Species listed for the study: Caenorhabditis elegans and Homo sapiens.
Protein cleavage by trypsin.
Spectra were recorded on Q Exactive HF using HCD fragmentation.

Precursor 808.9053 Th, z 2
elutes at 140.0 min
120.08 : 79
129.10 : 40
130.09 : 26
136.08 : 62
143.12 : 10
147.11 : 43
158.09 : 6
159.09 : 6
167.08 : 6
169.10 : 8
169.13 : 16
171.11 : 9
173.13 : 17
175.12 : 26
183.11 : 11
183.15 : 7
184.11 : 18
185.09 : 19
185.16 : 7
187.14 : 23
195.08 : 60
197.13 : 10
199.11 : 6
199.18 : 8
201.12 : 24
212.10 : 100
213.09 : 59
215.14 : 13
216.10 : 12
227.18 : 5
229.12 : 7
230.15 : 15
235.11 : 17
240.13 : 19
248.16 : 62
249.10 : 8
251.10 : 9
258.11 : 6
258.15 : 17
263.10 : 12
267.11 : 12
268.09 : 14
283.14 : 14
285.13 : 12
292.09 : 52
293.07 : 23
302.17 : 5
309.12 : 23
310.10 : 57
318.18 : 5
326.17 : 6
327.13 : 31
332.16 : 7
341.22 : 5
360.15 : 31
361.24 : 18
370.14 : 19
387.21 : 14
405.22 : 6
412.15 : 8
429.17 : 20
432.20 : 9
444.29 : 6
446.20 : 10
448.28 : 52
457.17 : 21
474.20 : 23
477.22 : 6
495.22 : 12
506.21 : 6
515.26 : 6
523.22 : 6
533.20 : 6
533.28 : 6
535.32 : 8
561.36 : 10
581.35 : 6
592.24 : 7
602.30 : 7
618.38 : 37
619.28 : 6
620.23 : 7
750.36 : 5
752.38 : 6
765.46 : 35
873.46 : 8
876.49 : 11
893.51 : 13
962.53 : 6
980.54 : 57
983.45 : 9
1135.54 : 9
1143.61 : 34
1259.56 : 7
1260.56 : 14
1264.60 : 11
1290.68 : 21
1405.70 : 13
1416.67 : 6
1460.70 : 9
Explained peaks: 120.08: immonium F, 129.10: y1-H2O+, 130.09: y1-NH3+, 136.08: immonium Y, 143.12: int(GL-CO), 147.11: y1+, 171.11: int(GL), 173.13: int(LS-CO), 183.11: int(LS-H2O), 184.11: a2+, 185.09: int(PD-CO), 187.14: int(IT-CO), 195.08: b2-NH3+, 197.13: int(IT-H2O), 201.12: int(LS), 212.10: b2+, 213.09: int(PD), 215.14: int(IT), 216.10: int(SQ), 230.15: y2-H2O+, 235.11: int(DF-CO), 240.13: int(GLS-H2O), 248.16: y2+, 251.10: int(YS), 258.15: int(GLS), 263.10: int(DF), 302.17: int(SIT), 309.12: b3-H2O+, 310.10: b3-NH3+, 318.18: int(FGL), 327.13: b3+, 360.15: int(PDF), 361.24: y3+, 405.22: int(FGLS), 448.28: y4+, 457.17: b4-NH3+, 474.20: b4+, 523.22: int(PDFY), 561.36: y5+, 618.38: y6+, 620.23: b5-NH3+, 765.46: y7+, 876.49: y8-NH3+, 893.51: y8+, 962.53: y9-H2O+, 980.54: y9+, 1143.61: y10+, 1290.68: y11+, 1405.70: y12+
Leading candidate: NPDFYSQFGLSITK
Reliability: 0.99
Mods: none | Calculated mass: 1615.7882 Da | Precursor mass error: +4.8 ppm | Matched intensity: 72% | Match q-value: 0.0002 | Protein: Integrin alpha ina-1 (ina-1, Q03600) | Residues: 385-398 | Organism: Caenorhabditis elegans | Precursor neutral mass: 1615.796 Da | Stretches of unproven order: N1-P2